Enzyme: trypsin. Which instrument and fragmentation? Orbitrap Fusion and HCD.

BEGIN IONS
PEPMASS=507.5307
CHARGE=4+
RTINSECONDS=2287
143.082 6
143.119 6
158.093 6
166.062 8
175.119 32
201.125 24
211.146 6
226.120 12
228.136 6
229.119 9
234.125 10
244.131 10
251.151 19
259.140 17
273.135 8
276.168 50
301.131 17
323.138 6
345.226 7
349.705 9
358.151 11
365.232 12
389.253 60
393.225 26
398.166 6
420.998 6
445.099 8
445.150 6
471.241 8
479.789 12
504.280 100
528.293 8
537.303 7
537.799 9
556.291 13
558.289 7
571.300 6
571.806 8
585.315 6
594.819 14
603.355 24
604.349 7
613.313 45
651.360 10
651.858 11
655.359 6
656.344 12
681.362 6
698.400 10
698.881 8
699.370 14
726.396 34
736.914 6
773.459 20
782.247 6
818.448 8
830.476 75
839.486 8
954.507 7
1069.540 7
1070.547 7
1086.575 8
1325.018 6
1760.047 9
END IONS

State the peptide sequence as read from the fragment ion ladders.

The precursor m/z of 507.5307 at charge 4+ translates to a neutral mass of 2026.094 Da.

y ions in order from the C-terminus, measured from water plus a proton (19.018):
y1 175.119: +156.101 = R
y2 276.168: +101.049 = T
y3 389.253: +113.085 = L/I
y4 504.280: +115.027 = D
y5 603.355: +99.075 = V
y7 773.459: +170.104 = a gap, perhaps A + V, or G + L/I
y8 830.476: +57.017 = G
Last y ion to whole peptide (MH+): 1196.62 = residues left unassigned

Series: b; read from: N-terminus; start: a proton (1.007):
b2 143.082: +142.075 = maybe A + A
b4 393.225: +250.143 = a gap, perhaps H + L/I
b5 556.291: +163.066 = Y
b6 613.313: +57.022 = G
b7 726.396: +113.083 = L/I
b8 839.486: +113.090 = L/I
b9 954.507: +115.021 = D
b10 1069.540: +115.033 = D

b 1069.540 plus y 830.476 differs from the neutral mass plus two protons by 128.09 = K

Putting the steps together: (142.075 Da)(250.143 Da)YGLLDDKG(170.104 Da)VDLTR. This is not a full sequence. Read L as L or I.

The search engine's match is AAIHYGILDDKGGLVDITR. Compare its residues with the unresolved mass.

Gap 142.075 -> AA (142.074)
Gap 250.143 -> IH (250.143)
Gap 170.104 -> GL (170.106)
Total: 2026.085 Da calculated, 2026.094 Da from the precursor.

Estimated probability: 0.99
Fragment annotation: 504.280 is y_4, 830.476 is y_8, 389.253 is y_3, 276.168 is y_2, 613.313 is b_6, 726.396 is b_7, 175.119 is y_1, 393.225 is b_4, 603.355 is y_5, 201.125 is internal LD-CO, 773.459 is y_7, 251.151 is internal IH, 301.131 is internal HY, 259.140 is y_2-NH3, 594.819 is y_11++, 556.291 is b_5, 365.232 is a_4, 656.344 is b_13++, 479.789 is y_9++, 651.858 is y_12++ 13C, 358.151 is internal HYG, 244.131 is y_4-NH3++, 651.360 is y_12++, 698.400 is a_7, 229.119 is internal LD, 528.293 is y_10-H2O++, 273.135 is internal HY-CO, 471.241 is internal IHYG, 839.486 is b_8, 1070.547 is b_10 13C, 954.507 is b_9, 1069.540 is b_10, 537.303 is y_10++, 228.136 is internal GGL, 143.082 is b_2, 585.315 is a_6, 158.093 is y_1-NH3